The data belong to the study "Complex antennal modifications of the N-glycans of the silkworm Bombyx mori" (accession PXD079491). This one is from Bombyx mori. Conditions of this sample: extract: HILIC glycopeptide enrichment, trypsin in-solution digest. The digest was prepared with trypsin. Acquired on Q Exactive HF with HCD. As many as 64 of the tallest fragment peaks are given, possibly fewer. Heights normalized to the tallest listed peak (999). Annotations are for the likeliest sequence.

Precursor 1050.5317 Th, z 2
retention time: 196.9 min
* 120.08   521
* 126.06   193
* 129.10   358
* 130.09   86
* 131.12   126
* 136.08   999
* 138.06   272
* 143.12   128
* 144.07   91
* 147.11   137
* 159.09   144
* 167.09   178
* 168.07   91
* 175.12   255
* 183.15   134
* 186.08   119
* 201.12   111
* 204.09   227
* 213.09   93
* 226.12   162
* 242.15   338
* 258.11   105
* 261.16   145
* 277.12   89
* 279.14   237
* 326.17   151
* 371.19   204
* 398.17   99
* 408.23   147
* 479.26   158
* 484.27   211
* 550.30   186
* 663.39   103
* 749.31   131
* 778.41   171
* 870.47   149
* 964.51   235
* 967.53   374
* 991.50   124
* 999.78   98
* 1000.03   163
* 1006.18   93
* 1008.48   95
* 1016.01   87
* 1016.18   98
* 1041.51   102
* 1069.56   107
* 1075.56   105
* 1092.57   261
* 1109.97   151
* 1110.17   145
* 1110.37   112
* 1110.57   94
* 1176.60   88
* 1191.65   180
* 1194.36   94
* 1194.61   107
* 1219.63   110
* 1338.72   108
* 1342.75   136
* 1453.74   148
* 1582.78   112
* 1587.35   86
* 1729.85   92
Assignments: imm F (120.08) | y(1)-H2O (129.10) | y(1)-NH3 (130.09) | y(1) (147.11) | b(2) (242.15) | y(2) (261.16) | b(3) (371.19) | y(3) (408.23) | y(4) (479.26) | y(5) (550.30) | y(6) (663.39) | y(7) (778.41) | y(9) (964.51) | b(8) (1008.48) | precursor-H2O^2 (1041.51) | y(10) (1092.57) | y(11) (1191.65) | y(12) (1338.72) | y(13) (1453.74) | y(14) (1582.78) | y(15) (1729.85)
Putative peptide: IQEFEDFVQSVDIAAFNK [99%]
Modifications: none | Share of listed intensity explained: 36% | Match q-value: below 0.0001 | Protein: Elongation factor 1-beta' (P29522) | Protein positions: 204-221 | Taxon: Bombyx mori | Observed mass: 2099.049 Da | Stretches of unproven order: I1-Q2, S10-V11